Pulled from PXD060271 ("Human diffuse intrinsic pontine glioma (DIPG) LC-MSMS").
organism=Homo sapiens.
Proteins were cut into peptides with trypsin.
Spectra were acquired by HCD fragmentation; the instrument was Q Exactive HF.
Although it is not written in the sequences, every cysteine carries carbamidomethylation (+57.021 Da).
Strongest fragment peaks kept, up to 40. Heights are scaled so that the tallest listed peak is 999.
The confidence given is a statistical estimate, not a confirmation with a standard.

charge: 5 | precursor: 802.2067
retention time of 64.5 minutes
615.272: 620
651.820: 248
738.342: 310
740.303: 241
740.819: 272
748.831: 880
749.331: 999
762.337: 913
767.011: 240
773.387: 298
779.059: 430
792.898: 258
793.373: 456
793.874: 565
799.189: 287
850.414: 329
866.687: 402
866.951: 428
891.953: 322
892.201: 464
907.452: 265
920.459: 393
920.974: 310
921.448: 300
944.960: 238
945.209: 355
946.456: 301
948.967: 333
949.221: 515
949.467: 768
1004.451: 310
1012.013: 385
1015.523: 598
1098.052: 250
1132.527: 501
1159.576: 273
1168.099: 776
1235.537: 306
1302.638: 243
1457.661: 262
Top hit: DVNDTGSFKPPEVASKPSGAPIIGPKPTSQNQFSEHDK
Assignment confidence: 60%
Close rivals: anything else, probability 40%
Peaks accounted for:
615.272: 620 "y5"
651.820: 248 "n/a"
738.342: 310 "n/a"
740.303: 241 "n/a"
740.819: 272 "n/a"
748.831: 880 "n/a"
749.331: 999 "n/a"
762.337: 913 "y6"
767.011: 240 "n/a"
773.387: 298 "n/a"
779.059: 430 "y22 3+"
792.898: 258 "n/a"
793.373: 456 "n/a"
793.874: 565 "n/a"
799.189: 287 "n/a"
850.414: 329 "y15 2+"
866.687: 402 "n/a"
866.951: 428 "n/a"
891.953: 322 "n/a"
892.201: 464 "n/a"
907.452: 265 "n/a"
920.459: 393 "b18-NH3 2+"
920.974: 310 "n/a"
921.448: 300 "n/a"
944.960: 238 "n/a"
945.209: 355 "n/a"
946.456: 301 "n/a"
948.967: 333 "b19-NH3 2+"
949.221: 515 "n/a"
949.467: 768 "n/a"
1004.451: 310 "y8"
1012.013: 385 "y18 2+"
1015.523: 598 "n/a"
1098.052: 250 "b22 2+"
1132.527: 501 "n/a"
1159.576: 273 "y22-NH3 2+"
1168.099: 776 "y22 2+"
1235.537: 306 "n/a"
1302.638: 243 "y25-NH3 2+"
1457.661: 262 "n/a"